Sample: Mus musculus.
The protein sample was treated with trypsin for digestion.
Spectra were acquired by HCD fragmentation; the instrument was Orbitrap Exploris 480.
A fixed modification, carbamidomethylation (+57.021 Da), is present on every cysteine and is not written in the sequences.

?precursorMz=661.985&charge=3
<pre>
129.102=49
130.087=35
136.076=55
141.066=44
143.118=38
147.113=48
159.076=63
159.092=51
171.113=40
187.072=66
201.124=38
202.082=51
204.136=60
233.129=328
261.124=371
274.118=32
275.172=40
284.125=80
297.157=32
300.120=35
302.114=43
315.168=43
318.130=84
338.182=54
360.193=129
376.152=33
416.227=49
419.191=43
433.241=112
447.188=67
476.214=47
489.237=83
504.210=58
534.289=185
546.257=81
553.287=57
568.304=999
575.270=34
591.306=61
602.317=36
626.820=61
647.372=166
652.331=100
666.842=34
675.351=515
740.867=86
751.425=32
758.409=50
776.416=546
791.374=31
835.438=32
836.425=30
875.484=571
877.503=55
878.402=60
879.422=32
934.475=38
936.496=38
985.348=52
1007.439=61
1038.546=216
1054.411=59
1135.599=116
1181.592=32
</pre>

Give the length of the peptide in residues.
19 residues long.

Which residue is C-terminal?
It is arginine (R).

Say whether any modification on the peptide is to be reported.
No, none.

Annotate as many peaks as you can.
y4 (416.227), y5 (553.287), y7 (751.425), y9 (936.496), y12 (1181.592), y12++ (591.306), y13++ (626.820), y14++ (675.351), y15++ (740.867), b3 (318.130), b4 (504.210), y14-NH3++ (666.842), b3-H2O (300.120), a4 (476.214), immonium W (159.092)

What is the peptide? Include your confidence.
TTDWMPAGSTGQVVHGSPR
Assignment confidence: 99%
Probable co-eluting peptide: ADPYVEITGTAGK (2+, m/z 661.34): y1 (147.113), b2 (187.072), y2 (204.136), y3 (275.172), b3 (284.125), y5 (433.241), b4 (447.188), y6 (534.289), b5 (546.257), y7 (647.372), y8 (776.416), y9 (875.484), y10 (1038.546), y11 (1135.599)